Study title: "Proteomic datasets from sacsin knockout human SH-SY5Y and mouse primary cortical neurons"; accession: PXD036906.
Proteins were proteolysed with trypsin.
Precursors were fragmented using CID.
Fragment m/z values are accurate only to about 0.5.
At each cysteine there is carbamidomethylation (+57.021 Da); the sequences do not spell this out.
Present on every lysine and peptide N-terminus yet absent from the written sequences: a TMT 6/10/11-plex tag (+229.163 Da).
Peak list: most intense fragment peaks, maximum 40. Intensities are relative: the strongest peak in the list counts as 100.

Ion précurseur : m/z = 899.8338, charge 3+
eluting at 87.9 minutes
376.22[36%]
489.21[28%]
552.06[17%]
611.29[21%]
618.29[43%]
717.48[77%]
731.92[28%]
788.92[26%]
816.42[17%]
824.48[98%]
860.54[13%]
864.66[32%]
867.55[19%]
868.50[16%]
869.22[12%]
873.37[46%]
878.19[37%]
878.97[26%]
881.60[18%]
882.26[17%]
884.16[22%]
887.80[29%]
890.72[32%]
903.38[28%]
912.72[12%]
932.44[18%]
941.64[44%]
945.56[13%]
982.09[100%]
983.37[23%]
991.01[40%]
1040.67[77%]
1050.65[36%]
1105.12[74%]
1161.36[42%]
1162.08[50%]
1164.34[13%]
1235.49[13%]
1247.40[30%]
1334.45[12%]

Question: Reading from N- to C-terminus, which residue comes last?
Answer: K, lysine.

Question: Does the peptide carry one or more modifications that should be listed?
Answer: No, there is none to report.

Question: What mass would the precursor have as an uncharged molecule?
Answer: Computed: 2696.480 Da. Method: (m/z − 1.00728) × 3.

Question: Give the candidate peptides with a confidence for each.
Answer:
1. VHPEEETIGLQNAFSVVELK (secure, 98%)

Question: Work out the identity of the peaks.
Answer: y1 (376.22); y2 (489.21); b9²⁺ (611.29); y3 (618.29); y4 (717.48); b11²⁺ (731.92); b12²⁺ (788.92); y5 (816.42); b13²⁺ or y13²⁺ (824.48); y6 (903.38); b6-H2O or b15-H2O²⁺ (932.44); b15²⁺ (941.64); b16-H2O²⁺ (982.09); b16²⁺ (991.01); b17²⁺ (1040.67); y7 (1050.65); b18²⁺ (1105.12); b19²⁺ (1162.08); b8 (1164.34); y9 (1235.49); b10 (1334.45)

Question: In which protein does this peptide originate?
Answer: Kinase non-catalytic C-lobe domain-containing protein 1 (Kndc1, Q0KK55), residues 617 to 636.